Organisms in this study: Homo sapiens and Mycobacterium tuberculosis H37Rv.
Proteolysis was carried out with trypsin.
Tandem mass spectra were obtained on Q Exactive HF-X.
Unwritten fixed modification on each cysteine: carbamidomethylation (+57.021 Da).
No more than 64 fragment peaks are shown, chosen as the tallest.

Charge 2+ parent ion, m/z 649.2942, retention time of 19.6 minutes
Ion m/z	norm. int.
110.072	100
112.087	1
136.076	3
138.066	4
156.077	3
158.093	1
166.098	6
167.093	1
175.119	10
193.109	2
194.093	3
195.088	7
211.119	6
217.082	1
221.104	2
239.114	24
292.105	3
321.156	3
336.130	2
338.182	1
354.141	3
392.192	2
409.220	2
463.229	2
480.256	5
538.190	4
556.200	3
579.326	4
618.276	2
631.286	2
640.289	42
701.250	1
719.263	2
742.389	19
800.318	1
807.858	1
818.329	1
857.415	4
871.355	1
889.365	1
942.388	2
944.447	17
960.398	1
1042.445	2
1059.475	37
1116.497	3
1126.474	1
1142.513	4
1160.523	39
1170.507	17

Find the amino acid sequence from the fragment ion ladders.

Charge 2+ and m/z 649.2942 put the neutral mass of the precursor at 1296.574 Da.

With water plus a proton (19.018) as the starting point, the y ladder from the C-terminus reads:
y1 175.119: +156.101 = R
y2 338.182: +163.063 = Y
y3 409.220: +71.038 = A
y4 480.256: +71.036 = A
y5 579.326: +99.070 = V
y6 742.389: +163.063 = Y
y7 857.415: +115.026 = D
y8 944.447: +87.032 = S
y9 1059.475: +115.028 = D
y10 1160.523: +101.048 = T
Step from the last y ion to MH+: 137.06 = H

b series, reading in from the N-terminus, initial value a proton (1.007):
b2 239.114: +238.107 = a gap, perhaps H + T
b3 354.141: +115.027 = D
b5 556.200: +202.059 = a gap, perhaps A + M, or D + S
b6 719.263: +163.063 = Y
b7 818.329: +99.066 = V
b8 889.365: +71.036 = A
b9 960.398: +71.033 = A
MH+ less water exceeds the last b ion by 319.17, corresponding to a gap, perhaps R + Y

Spectrum assigned to HTDSDYVAAYR (calc. 1296.573 Da).

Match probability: 99%
Assignments:
y1: 175.119
y2: 338.182
y3: 409.220
y4: 480.256
y5: 579.326
y6: 742.389
y7: 857.415
y8: 944.447
y9: 1059.475
y10: 1160.523
b2: 239.114
b3: 354.141
b5: 556.200
b6: 719.263
b7: 818.329
b8: 889.365
b9: 960.398
y1-NH3: 158.093
y2-NH3: 321.156
y3-NH3: 392.192
y4-NH3: 463.229
y9-NH3: 1042.445
y10-H2O: 1142.513
b2-H2O: 221.104
b3-H2O: 336.130
b5-H2O: 538.190
b6-H2O: 701.250
b7-H2O: 800.318
b8-H2O: 871.355
b9-H2O: 942.388
a2: 211.119
parent-H2O^2+: 640.289
TD internal: 217.082
immonium H: 110.072
immonium R-NH3: 112.087
immonium Y: 136.076